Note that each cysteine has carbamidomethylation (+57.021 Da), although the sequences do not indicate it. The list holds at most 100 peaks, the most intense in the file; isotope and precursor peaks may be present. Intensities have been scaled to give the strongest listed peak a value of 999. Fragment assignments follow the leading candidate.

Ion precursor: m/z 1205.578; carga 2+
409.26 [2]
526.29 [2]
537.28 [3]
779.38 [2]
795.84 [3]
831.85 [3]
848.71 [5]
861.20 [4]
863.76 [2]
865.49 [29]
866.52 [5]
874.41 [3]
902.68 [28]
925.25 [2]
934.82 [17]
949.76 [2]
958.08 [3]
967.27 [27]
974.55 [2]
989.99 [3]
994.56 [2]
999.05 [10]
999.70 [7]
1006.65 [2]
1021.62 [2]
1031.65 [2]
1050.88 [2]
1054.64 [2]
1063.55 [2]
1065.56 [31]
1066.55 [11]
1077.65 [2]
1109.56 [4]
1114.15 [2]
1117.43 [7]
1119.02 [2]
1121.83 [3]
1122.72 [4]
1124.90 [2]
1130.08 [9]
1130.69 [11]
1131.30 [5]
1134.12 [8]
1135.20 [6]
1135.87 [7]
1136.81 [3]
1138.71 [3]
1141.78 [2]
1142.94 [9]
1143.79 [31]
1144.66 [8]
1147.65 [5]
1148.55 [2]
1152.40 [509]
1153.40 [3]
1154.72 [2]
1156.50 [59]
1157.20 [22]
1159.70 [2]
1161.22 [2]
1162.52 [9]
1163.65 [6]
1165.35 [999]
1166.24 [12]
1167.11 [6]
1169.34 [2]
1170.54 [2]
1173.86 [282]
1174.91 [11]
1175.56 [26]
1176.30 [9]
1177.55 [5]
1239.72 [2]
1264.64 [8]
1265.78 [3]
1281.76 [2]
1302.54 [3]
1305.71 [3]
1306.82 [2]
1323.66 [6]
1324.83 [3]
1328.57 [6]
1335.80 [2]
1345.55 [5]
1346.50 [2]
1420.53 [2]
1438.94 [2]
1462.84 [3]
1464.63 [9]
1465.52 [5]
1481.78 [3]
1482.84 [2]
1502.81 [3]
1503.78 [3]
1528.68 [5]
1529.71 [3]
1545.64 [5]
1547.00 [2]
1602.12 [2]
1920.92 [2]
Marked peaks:
  865.49 y7
  1065.56 y9 +AE
  866.52 y7 iso1
  1066.55 y9 iso1
Match: [Carbamyl]-LQEEM[Oxidation]LQREEAENTLQSFR (35%)
Measured neutral mass: 2409.141 Da

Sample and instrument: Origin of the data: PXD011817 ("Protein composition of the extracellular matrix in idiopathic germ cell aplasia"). Sample organism: Homo sapiens. Conditions of this sample: material: testis decellularized extracellular matrix; clinical group: idiopathic non-obstructive azoospermia; extract: urea/thiourea/CHAPS/Zwittergent solubilized ECM proteins, tryptic FASP digest. Digestion protease: trypsin. Instrument for these spectra: LTQ Orbitrap. Expect fragment mass errors of up to 0.5 m/z.